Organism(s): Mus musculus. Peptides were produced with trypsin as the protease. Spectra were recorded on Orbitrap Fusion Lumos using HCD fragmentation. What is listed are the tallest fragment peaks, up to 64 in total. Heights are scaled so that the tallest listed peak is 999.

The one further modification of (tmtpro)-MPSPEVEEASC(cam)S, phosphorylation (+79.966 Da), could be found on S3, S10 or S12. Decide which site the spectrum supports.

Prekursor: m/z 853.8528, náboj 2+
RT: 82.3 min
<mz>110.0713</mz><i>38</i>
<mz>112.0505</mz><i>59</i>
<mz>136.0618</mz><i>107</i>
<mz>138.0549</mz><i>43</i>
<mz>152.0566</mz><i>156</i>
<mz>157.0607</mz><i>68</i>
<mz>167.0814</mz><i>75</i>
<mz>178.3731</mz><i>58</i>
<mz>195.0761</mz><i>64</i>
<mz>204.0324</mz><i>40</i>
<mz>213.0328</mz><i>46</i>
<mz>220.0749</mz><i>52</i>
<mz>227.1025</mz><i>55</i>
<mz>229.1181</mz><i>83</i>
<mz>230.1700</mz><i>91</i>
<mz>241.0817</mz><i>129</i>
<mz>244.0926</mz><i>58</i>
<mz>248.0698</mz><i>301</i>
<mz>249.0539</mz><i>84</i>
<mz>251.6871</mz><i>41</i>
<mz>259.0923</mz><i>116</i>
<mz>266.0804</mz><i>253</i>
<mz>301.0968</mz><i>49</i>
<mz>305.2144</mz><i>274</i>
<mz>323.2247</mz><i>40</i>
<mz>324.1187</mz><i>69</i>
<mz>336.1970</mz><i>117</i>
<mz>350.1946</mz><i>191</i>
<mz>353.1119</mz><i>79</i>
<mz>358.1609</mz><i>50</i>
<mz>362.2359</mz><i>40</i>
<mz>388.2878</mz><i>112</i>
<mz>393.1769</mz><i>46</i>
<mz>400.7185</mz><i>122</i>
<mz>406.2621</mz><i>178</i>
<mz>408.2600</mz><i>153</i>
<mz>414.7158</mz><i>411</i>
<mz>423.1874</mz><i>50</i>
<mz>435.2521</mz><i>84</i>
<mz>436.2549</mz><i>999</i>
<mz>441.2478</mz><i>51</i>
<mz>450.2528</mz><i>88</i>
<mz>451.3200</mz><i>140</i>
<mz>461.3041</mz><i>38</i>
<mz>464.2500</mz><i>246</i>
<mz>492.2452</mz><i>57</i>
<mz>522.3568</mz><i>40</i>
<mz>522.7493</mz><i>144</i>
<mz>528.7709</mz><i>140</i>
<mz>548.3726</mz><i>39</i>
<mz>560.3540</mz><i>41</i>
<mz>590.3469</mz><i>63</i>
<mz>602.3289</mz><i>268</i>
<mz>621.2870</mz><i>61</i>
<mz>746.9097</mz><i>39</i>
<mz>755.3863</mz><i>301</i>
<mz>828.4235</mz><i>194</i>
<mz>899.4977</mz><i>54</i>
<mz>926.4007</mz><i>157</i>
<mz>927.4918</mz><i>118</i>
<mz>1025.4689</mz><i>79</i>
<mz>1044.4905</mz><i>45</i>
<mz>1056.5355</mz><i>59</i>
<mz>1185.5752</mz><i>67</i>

Looking at y3 at 353.1119, b5 at 926.4007 and b6 at 1025.4689, the match is with S3, not with S10. y2 at 266.0804, y3 at 353.1119 and b5 at 926.4007: consistent with S3, not with S12. The site turns out to be S3: (tmtpro)-MPS(ph)PEVEEASC(cam)S.

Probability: 99%
Labelled peaks:
y2-18 248.0698
y2 266.0804
tag ion 305.2144
y3 353.1119
internal EVE 358.1609
a1 408.2600
b1 436.2549
b3-98 602.3289
b5-98 828.4235
b5 926.4007
b6-98 927.4918
b6 1025.4689
b7-98 1056.5355
b8-98 1185.5752